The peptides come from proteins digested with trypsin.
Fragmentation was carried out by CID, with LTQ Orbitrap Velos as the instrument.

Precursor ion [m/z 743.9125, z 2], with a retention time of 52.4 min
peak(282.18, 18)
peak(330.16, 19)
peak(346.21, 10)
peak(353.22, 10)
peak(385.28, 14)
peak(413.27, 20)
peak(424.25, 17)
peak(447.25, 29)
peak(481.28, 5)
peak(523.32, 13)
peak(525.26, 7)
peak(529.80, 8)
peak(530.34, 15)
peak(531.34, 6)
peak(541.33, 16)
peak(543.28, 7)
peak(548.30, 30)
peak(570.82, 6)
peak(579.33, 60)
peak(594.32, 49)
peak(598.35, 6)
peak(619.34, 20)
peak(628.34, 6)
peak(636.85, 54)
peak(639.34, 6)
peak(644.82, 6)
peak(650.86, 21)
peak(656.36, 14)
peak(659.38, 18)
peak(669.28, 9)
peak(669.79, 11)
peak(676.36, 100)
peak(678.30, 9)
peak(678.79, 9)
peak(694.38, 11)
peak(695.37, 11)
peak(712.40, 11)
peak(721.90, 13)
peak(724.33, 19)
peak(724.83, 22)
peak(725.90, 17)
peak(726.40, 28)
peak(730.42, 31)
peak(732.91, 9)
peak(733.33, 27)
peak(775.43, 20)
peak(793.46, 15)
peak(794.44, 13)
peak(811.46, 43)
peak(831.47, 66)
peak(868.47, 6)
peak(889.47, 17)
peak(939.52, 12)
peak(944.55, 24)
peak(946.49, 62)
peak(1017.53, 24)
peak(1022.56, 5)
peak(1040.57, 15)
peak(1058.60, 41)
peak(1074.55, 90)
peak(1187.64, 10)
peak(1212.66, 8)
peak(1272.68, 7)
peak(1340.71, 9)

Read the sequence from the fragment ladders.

Charge 2+ and m/z 743.9125 put the neutral mass of the precursor at 1485.810 Da.

The y ladder begins at 19.018 (water plus a proton) and is read from the C-terminus:
y? 346.21: +327.19 = a gap of unknown composition
y? 447.25: +101.04 = T
y? 548.30: +101.05 = T
y? 619.34: +71.04 = A
y? 676.36: +57.02 = G
y? 775.43: +99.07 = V
y? 889.47: +114.04 = N
y? 946.49: +57.02 = G
y? 1017.53: +71.04 = A
y? 1074.55: +57.02 = G
y? 1187.64: +113.09 = L/I
Gap between the last y ion and the whole peptide (MH+): 299.18 = maybe L/I + W; order not shown

b ions, from the N-terminus, starting at a proton (1.007):
b? 413.27: +412.26 = a gap of unknown composition
b? 541.33: +128.06 = maybe Q, or A + G; order not shown
b? 598.35: +57.02 = G
b? 712.40: +114.05 = N
b? 811.46: +99.06 = V
b? 939.52: +128.06 = maybe Q, or A + G; order not shown
b? 1040.57: +101.05 = T
b? 1212.66: +172.09 = maybe A + T; order not shown
b? 1340.71: +128.05 = Q
From the last b ion to the whole peptide (MH+ - H2O): 128.10 = K

Given the precursor mass, the b ion at 1212.66 and the y ion at 346.21 break bonds that are 71.05 apart: A

What the steps support is [299.18]LGAGNVGATTAQK; they leave the rest open. L = Leu or Ile.

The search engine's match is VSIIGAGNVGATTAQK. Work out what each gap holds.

The gap of 299.18 is VSI, calculated 299.185.
Total: 1485.815 Da calculated, 1485.810 Da from the precursor.

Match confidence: confident, 99%
Assigned peaks: 282.18 b3-H2O | 346.21 y3 | 385.28 a4 | 413.27 b4 | 447.25 y4 | 523.32 b6-H2O | 541.33 b6 | 548.30 y5 | 594.32 y13(2+) | 598.35 b7 | 619.34 y6 | 650.86 y14(2+) | 676.36 y7 | 694.38 y15(2+) | 695.37 b8-NH3 | 712.40 b8 | 775.43 y8 | 793.46 b9-H2O | 794.44 b9-NH3 | 811.46 b9 | 889.47 y9 | 939.52 b11 | 946.49 y10 | 1017.53 y11 | 1022.56 b12-H2O | 1040.57 b12 | 1074.55 y12 | 1187.64 y13 | 1212.66 b14 | 1340.71 b15